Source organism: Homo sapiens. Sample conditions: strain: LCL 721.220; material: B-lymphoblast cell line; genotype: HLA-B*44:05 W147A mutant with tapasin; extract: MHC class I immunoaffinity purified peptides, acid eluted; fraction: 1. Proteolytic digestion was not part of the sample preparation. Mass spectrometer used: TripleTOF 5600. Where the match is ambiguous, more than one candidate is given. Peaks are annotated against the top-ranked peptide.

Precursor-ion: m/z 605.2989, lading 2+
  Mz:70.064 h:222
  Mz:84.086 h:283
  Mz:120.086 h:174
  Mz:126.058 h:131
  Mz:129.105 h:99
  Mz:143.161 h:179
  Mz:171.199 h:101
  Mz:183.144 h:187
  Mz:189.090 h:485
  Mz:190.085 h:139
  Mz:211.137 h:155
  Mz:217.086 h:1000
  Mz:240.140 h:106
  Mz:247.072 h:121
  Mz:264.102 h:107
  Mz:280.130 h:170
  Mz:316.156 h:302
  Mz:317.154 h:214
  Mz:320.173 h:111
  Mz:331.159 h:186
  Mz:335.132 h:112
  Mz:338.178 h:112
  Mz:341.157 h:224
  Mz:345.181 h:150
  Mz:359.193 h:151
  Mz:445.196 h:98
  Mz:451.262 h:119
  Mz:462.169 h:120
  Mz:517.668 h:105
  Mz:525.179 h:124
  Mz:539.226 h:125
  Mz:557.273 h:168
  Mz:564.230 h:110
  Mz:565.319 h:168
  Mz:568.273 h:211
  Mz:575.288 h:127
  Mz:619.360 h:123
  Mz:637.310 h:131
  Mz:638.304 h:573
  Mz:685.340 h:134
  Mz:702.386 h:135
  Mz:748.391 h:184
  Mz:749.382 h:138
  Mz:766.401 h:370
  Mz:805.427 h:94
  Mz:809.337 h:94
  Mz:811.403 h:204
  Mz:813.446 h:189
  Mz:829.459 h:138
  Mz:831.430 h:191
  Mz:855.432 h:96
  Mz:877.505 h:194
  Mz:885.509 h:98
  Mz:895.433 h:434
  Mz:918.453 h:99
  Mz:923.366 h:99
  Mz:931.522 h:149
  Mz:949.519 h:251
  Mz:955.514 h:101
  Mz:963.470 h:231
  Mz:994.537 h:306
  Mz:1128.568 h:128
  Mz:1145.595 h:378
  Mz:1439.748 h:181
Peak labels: 280.130: y2; 637.310: y5; 217.086: b2; 316.156: b3; 445.196: b4; 748.391: y6-NH3; 766.401: b7-NH3; 189.090: a2; 70.064: imm(P)
Match: SEVEKPLM(+15.99)NF - probable, 95%
Error: +7.0 ppm | Cleavages seen: 5 of 9 | Source protein: Growth arrest-specific protein 7 (GAS7, O60861) | Protein's organism: Homo sapiens | Measured neutral mass: 1208.583 Da